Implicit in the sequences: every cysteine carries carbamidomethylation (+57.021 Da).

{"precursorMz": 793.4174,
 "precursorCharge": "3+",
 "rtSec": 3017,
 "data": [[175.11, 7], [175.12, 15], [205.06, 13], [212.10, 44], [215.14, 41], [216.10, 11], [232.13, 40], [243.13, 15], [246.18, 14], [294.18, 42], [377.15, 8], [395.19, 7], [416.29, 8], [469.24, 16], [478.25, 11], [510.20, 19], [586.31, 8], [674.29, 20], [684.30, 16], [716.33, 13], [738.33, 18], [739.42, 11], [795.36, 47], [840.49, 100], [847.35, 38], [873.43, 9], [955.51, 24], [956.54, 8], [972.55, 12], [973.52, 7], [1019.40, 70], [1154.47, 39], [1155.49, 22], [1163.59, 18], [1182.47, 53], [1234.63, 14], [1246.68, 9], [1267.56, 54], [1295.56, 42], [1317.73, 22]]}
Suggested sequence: ATGM(+15.99)VGSQTLVAYKDPGNGVAVVK (very likely, 90%)
Modified residues: oxidation on M4
Molecular formula: C103H172N28O34S
Monoisotopic mass: 2377.2311 Da
Precursor error: -0.3 ppm
Explained intensity: 20%
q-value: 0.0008
Order taken from the database: A1-M4, V5-A12, Y13-D15, P16-V20, A21-V22, V23-K24
Identified fragments:
212.10 b3-H2O
246.18 y2
377.15 b4
416.29 y4
469.24 b6-CH4SO
840.49 y9
1246.68 y12

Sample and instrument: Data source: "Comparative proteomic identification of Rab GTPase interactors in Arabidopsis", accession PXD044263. The material is from Arabidopsis thaliana. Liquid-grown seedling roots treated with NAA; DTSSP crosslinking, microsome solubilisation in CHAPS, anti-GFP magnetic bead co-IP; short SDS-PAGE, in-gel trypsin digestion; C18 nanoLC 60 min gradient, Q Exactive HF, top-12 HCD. Sample details: strain: Col-0; material: roots; treatment: naphthyl acetic acid; dose: 5 µM; time: 3 days after treatment (17 days growth); medium: 0.3x Murashige and Skoog, 1% sucrose, liquid; extract: anti-GFP co-immunoprecipitation of crosslinked microsomes. The digestion used trypsin.